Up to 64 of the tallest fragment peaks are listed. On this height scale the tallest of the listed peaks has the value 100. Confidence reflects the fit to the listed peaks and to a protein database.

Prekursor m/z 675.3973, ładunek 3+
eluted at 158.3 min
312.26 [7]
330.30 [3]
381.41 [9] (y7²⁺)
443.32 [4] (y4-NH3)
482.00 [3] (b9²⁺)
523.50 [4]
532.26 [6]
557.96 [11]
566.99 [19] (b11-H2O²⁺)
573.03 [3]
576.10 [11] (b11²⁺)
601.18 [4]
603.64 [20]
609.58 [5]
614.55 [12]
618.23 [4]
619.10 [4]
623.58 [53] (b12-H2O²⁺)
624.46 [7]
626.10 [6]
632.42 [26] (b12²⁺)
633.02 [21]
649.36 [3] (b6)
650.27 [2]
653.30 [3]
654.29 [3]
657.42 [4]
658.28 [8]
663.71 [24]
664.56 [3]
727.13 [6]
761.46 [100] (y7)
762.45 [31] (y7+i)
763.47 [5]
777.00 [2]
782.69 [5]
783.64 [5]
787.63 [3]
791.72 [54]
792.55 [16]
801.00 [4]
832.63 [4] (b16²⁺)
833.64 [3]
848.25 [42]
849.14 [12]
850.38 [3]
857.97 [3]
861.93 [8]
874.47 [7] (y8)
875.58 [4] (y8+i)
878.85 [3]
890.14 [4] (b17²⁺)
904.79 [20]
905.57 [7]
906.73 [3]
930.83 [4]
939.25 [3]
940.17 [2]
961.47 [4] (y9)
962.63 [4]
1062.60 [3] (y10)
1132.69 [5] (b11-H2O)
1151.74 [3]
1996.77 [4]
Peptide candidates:
  LHTALLSLLTSIPGFVDVK (very high)
Theoretical neutral mass: 2023.1718 Da
Bonds covered: 7 of 18
Precursor neutral mass: 2023.170 Da
Residues the ladder does not order: L1-L6, S7-L9, P13-V16, V18-K19

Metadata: The origin of the sample is Magallana gigas. Sample details: material: gill mitochondria; extract: phosphoprotein-enriched mitochondrial proteins. The proteins underwent trypsin digestion. The fragments were produced by CID. Low-resolution MS/MS; allow 0.5 m/z on fragment masses.